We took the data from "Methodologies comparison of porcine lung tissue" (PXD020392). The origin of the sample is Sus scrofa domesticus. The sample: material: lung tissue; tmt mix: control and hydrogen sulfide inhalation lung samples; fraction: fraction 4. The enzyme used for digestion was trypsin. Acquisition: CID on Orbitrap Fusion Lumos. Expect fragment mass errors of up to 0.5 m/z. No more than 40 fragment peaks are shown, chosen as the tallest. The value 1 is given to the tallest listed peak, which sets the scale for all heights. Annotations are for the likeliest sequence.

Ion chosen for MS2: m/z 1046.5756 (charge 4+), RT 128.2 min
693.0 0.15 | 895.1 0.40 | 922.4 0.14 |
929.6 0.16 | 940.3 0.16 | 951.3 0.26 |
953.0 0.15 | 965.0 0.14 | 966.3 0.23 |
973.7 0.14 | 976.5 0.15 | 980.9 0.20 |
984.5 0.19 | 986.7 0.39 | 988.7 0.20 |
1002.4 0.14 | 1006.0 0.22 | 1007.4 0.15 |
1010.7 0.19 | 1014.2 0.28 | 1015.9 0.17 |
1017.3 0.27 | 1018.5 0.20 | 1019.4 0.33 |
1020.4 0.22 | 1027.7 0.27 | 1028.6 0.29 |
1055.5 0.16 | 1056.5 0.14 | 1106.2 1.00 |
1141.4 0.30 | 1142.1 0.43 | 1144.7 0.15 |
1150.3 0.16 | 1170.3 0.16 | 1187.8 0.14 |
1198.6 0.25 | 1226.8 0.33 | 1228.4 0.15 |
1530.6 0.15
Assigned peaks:
y15^2: 1106.2
y16^2: 1142.1
y17^2: 1198.6
y18^2: 1226.8
b7: 929.6
b16^2: 895.1
b18^2: 986.7
Possible identities:
- [TMT6plex]-EADAVTLDAGLVFEAGLAPYNLK[TMT6plex]PVVAEFYGQK[TMT6plex] [0.60]
Observed mass: 4182.273 Da